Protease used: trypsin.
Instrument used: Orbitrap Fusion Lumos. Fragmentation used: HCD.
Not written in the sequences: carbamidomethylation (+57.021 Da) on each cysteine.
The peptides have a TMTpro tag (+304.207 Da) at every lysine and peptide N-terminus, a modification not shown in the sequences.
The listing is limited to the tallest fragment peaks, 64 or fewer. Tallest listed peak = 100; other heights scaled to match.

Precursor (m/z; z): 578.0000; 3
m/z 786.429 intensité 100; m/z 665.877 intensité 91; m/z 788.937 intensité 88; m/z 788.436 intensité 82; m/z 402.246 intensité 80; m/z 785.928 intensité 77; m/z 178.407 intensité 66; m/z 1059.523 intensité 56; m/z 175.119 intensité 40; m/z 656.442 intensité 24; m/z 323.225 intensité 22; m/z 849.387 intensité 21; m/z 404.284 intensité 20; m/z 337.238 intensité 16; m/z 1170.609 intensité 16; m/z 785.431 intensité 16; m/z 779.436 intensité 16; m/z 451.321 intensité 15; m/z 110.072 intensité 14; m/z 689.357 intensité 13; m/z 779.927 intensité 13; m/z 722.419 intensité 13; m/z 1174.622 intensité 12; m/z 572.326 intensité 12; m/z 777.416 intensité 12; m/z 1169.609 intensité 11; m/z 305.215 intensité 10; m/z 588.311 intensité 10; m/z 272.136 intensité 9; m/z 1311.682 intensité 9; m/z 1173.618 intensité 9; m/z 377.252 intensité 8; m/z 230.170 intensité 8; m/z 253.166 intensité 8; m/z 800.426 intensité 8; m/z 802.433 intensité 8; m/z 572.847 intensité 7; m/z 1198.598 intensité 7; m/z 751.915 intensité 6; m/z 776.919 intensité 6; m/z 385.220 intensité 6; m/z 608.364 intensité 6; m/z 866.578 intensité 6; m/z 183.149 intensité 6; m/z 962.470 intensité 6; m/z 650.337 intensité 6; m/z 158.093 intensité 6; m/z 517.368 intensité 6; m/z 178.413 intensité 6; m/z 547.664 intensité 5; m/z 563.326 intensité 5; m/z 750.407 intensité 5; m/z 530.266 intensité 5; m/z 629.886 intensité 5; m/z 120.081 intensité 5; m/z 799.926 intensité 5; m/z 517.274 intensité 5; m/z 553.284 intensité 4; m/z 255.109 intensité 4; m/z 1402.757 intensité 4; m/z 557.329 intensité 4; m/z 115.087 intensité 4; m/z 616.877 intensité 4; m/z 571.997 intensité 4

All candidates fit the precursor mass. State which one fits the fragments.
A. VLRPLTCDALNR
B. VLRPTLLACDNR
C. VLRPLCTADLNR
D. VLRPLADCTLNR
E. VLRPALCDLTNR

Answer: C (VLRPLCTADLNR).

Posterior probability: 99%
Fragment assignments: 158.09 -> y(1)-NH3 | 175.12 -> y(1) | 272.14 -> y(2)-NH3 | 305.22 -> cleaved tag | 337.24 -> b(3)^2+ | 377.25 -> b(4)-NH3^2+ | 385.22 -> y(3)-NH3 | 402.25 -> y(3) | 404.28 -> b(1) | 517.27 -> y(4) | 517.37 -> b(2) | 530.27 -> y(9)^2+ | 572.00 -> precursor-H2O^3+ | 572.33 -> precursor-NH3^3+ | 572.85 -> b(7)^2+ | 588.31 -> y(5) | 608.36 -> b(8)^2+ | 656.44 -> b(3)-NH3 | 665.88 -> b(9)^2+ | 689.36 -> y(6) | 722.42 -> b(10)^2+ | 779.44 -> b(11)^2+ | 849.39 -> y(7) | 866.58 -> b(5)-NH3 | 962.47 -> y(8) | 1059.52 -> y(9) | 1198.60 -> y(10)-NH3 | 1311.68 -> y(11)-NH3